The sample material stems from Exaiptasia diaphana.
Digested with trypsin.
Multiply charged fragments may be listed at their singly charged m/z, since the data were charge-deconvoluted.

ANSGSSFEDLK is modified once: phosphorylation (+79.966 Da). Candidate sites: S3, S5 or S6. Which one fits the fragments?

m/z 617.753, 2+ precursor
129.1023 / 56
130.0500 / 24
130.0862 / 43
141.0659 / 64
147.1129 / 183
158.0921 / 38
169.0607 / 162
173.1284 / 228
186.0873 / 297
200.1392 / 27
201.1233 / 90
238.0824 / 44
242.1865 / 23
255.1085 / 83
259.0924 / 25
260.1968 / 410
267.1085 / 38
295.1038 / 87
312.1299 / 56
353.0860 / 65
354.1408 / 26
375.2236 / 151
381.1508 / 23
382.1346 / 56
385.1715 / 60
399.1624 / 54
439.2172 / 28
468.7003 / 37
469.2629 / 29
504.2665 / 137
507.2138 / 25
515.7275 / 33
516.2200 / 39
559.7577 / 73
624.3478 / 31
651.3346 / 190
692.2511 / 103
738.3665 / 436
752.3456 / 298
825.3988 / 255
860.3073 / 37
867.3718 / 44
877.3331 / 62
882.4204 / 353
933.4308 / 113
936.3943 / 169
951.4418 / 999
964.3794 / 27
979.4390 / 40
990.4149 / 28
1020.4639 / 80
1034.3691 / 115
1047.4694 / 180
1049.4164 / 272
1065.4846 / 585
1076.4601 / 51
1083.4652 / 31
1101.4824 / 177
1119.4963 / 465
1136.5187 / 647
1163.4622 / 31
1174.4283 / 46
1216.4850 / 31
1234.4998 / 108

What is seen for b3 at 353.0860, y7 at 825.3988 and y8 at 882.4204 fits S3 and does not fit S5. y6 at 738.3665, y7 at 825.3988 and y8 at 882.4204 can be matched with the modification on S3, but not with it on S6. Site = S3; peptide = ANS[Phospho]GSSFEDLK.

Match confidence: 99%
Fragment ions:
| m/z | ion |
|---|---|
| 129.1023 | y1-H2O |
| 130.0862 | y1-NH3 |
| 147.1129 | y1 |
| 158.0921 | a2 |
| 169.0607 | b2-NH3 |
| 186.0873 | b2 |
| 242.1865 | y2-H2O |
| 255.1085 | b3-H3PO4 |
| 260.1968 | y2 |
| 312.1299 | b4-H3PO4 |
| 353.0860 | b3 |
| 375.2236 | y3 |
| 399.1624 | b5-H3PO4 |
| 504.2665 | y4 |
| 651.3346 | y5 |
| 738.3665 | y6 |
| 825.3988 | y7 |
| 877.3331 | b9-H3PO4 |
| 882.4204 | y8 |
| 951.4418 | y9-H3PO4 |
| 990.4149 | b10-H3PO4 |
| 1049.4164 | y9 |
| 1065.4846 | y10-H3PO4 |
| 1163.4622 | y10 |
| 1234.4998 | parent |